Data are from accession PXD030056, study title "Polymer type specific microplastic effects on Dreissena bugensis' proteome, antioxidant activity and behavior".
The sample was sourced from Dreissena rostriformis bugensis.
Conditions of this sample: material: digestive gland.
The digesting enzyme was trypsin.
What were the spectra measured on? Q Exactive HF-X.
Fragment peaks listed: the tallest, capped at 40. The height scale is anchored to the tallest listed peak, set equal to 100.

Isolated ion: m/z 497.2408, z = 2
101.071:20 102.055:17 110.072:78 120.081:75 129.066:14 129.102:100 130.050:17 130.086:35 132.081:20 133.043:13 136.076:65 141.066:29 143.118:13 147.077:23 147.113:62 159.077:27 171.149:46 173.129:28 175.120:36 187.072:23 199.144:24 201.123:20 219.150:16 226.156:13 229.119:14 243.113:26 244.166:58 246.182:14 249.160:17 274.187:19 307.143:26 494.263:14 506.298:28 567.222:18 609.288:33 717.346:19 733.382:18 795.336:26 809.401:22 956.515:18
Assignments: 147.113 -> y1 +K, 307.143 -> y2 +C[+57.0215], 567.222 -> y4 +ME, 795.336 -> y6 +VE, 199.144 -> b2 +VV, 129.102 -> y1-H2O, 130.086 -> y1-NH3, 171.149 -> a2, 102.055 -> immonium E, 133.043 -> immonium C(cam)
Hits:
1. VVVEMEC[+57.0215]K - very strong
Mods: carbamidomethylation on C7; Molecular formula: C41H72N10O14S2; Intensity explained: 31%; From protein: Uncharacterized protein (DPMN_106335, A0A9D4K4S5); Measured neutral mass: 992.467 Da; Residues whose order the peaks leave open: V3-E4, M5-E6